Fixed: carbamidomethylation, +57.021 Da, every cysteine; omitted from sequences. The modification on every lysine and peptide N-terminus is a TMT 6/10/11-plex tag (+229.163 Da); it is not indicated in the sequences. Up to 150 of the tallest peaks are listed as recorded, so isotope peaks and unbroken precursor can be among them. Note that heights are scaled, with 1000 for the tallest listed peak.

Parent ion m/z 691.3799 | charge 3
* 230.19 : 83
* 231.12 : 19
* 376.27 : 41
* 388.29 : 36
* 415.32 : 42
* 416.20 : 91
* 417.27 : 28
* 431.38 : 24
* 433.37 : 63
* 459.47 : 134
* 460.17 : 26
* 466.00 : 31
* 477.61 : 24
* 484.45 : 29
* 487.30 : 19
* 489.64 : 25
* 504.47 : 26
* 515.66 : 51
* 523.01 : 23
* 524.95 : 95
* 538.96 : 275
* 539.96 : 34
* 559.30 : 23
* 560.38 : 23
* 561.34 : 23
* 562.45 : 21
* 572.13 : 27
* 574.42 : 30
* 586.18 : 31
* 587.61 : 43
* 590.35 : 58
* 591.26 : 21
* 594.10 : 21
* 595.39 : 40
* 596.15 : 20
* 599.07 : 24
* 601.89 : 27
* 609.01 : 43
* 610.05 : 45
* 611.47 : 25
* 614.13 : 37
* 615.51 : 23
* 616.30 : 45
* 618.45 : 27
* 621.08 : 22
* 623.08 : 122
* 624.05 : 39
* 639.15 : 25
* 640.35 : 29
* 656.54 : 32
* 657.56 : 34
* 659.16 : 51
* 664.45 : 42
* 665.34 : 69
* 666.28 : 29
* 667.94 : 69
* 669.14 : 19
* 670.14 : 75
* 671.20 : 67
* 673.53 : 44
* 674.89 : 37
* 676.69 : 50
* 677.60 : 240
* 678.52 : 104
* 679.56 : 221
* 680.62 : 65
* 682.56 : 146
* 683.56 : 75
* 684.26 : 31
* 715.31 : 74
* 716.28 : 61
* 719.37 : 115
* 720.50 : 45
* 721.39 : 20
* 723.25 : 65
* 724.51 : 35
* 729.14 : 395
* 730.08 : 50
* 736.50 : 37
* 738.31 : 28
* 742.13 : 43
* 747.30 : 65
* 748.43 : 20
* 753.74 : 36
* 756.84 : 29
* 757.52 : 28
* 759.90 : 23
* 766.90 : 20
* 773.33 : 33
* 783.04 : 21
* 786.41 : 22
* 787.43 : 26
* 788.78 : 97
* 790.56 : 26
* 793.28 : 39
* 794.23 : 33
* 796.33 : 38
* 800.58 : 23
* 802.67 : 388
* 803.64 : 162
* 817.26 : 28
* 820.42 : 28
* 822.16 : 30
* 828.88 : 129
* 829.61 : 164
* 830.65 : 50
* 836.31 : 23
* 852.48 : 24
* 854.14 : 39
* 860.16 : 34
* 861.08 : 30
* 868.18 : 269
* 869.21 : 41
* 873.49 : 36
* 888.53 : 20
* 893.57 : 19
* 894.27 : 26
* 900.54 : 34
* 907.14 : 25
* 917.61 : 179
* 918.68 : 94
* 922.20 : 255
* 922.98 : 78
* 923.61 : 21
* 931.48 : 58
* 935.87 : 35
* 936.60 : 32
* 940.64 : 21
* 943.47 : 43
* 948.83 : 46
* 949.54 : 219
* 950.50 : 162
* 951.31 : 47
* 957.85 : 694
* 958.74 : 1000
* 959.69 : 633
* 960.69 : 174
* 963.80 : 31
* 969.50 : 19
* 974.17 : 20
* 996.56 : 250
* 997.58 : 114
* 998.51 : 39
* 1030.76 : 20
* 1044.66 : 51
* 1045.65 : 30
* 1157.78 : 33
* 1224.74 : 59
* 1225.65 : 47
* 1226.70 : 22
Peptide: GESSEKPAIVFMYR [secure]
Chemical formula: C88[13C]8H152N20[15N]2O26S | Cleavages seen: 10 of 13 | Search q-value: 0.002 | From protein: Inactive tyrosine-protein kinase PEAK1 (PEAK1, Q9H792) | Organism: Homo sapiens | Measured neutral mass: 2071.118 Da | Order taken from the database: G1-E2, P7-A8
Fragment assignments: 616.30 [y4]; 715.31 [y5 +V]; 996.56 [y8 +PAI]; 677.60 [y9++ +K]; 828.88 [y12++ +SSE]; 416.20 [b2 +GE]; 590.35 [b4 +SS]; 719.37 [b5 +E]; 538.96 [b6++ +K]; 623.08 [b8++ +PA]; 679.56 [b9++ +I]; 729.14 [b10++ +V]; 802.67 [b11++ +F]; 868.18 [b12++ +M]; 949.54 [b13++ +Y]; 417.27 [b2 isotope]; 591.26 [b4 isotope]; 720.50 [b5 isotope]; 997.58 [y8 isotope]

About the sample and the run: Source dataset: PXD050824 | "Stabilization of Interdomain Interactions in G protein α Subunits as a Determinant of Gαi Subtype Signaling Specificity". Organism of origin: Homo sapiens. Proteins were cut into peptides with trypsin. The fragmentation method was CID, and the measurements were made on Orbitrap Fusion. Fragment m/z values are accurate only to about 0.5.